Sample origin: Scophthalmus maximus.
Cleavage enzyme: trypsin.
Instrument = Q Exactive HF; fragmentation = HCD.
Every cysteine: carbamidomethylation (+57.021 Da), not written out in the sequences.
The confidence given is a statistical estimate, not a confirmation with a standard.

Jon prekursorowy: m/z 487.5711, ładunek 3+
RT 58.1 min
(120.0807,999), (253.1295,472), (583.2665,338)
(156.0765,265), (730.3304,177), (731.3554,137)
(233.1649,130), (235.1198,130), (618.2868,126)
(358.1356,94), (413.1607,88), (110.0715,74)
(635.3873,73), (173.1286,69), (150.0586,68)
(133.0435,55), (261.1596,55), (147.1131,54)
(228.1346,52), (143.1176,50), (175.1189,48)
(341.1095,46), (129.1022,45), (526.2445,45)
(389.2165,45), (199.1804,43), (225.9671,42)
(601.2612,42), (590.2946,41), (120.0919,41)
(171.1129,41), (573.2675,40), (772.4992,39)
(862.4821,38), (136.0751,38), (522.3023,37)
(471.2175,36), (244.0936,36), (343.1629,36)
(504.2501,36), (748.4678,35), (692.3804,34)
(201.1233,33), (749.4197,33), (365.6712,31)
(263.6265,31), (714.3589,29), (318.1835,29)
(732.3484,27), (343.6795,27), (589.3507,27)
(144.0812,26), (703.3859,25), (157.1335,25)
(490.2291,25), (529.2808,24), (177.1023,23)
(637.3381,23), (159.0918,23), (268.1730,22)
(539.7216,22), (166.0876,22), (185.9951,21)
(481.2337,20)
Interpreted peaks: 110.0715 is immonium H; 120.0807 is immonium F; 133.0435 is immonium C(cam); 143.1176 is int(GI-CO); 156.0765 is y1; 171.1129 is int(GI); 228.1346 is int(NI); 233.1649 is a2; 235.1198 is y2-H2O; 244.0936 is int(QD); 253.1295 is y2; 261.1596 is b2; 263.6265 is y4²⁺; 318.1835 is int(IFG); 343.1629 is int(DNI); 358.1356 is int(QDN); 365.6712 is y6²⁺; 389.2165 is b3; 413.1607 is y3; 471.2175 is int(IQDN); 490.2291 is int(DNIF); 504.2501 is b4; 526.2445 is y4; 583.2665 is y5; 590.2946 is a5; 601.2612 is b5-NH3; 618.2868 is b5; 730.3304 is y6
Proposed sequence: FIQDNIFGICPH, high
Molecular formula: C67H97N17O18S | Calculated monoisotopic mass: 1459.6918 Da | Precursor error: -0.2 ppm | Share of listed intensity explained: 72% | Precursor neutral mass: 1459.691 Da | Cleavage: one end was not made by the enzyme